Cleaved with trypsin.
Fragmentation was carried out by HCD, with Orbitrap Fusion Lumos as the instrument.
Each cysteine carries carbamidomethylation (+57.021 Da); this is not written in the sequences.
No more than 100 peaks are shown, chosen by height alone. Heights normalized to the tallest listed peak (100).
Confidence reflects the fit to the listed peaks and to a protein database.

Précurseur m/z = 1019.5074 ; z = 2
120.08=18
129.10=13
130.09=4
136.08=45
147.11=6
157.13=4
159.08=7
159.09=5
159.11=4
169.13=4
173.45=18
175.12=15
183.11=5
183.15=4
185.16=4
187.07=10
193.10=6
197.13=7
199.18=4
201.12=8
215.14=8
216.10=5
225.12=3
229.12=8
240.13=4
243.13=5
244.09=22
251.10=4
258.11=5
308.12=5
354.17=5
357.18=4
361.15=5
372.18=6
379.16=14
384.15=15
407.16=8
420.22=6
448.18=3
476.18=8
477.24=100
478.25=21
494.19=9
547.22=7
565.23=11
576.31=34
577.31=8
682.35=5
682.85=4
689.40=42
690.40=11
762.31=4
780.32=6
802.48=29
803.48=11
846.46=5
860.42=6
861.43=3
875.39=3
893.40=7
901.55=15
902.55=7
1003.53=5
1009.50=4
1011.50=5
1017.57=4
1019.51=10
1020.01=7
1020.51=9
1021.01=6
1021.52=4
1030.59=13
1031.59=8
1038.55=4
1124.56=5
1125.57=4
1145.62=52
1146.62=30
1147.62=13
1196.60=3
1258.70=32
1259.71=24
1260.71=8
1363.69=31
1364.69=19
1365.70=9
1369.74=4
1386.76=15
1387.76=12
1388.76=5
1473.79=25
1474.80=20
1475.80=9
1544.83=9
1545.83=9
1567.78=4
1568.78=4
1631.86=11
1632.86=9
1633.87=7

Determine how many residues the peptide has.
Residue count: 20.

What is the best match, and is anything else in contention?
#1 DAGYSASQIDEVILVGGSTR, 99%

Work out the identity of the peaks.
Imm-Y at 136.08; a(2) at 159.08; y(1) at 175.12; b(2) at 187.07; internal ID-CO at 201.12; a(3) at 216.10; internal ID at 229.12; b(3) at 244.09; internal YS at 251.10; internal GYS at 308.12; internal QID at 357.18; a(4) at 379.16; b(4) at 407.16; y(4) at 420.22; b(5)-H2O at 476.18; y(5) at 477.24; y(5) M+1 at 478.25; b(5) at 494.19; b(6)-H2O at 547.22; b(6) at 565.23; y(6) at 576.31; y(6) M+1 at 577.31; y(7) at 689.40; y(7) M+1 at 690.40; b(8)-H2O at 762.31; b(8) at 780.32; y(8) at 802.48; y(8) M+1 at 803.48; b(9)-H2O at 875.39; b(9) at 893.40; y(9) at 901.55; y(9) M+1 at 902.55; precursor^2+ at 1019.51; precursor^2+ M+1 at 1020.01; precursor^2+ M+2 at 1020.51; precursor^2+ M+3 at 1021.01; y(10) at 1030.59; y(10) M+1 at 1031.59; y(11) at 1145.62; y(11) M+1 at 1146.62; y(11) M+2 at 1147.62; y(12) at 1258.70; y(12) M+1 at 1259.71; y(12) M+2 at 1260.71; y(13)-NH3 at 1369.74; y(13) at 1386.76; y(13) M+1 at 1387.76; y(13) M+2 at 1388.76; y(14) at 1473.79; y(14) M+1 at 1474.80; y(14) M+2 at 1475.80; y(15) at 1544.83; y(15) M+1 at 1545.83; y(16) at 1631.86; y(16) M+1 at 1632.86; y(16) M+2 at 1633.87

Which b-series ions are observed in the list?
b2, b3, b4, b5, b6, b8 and b9.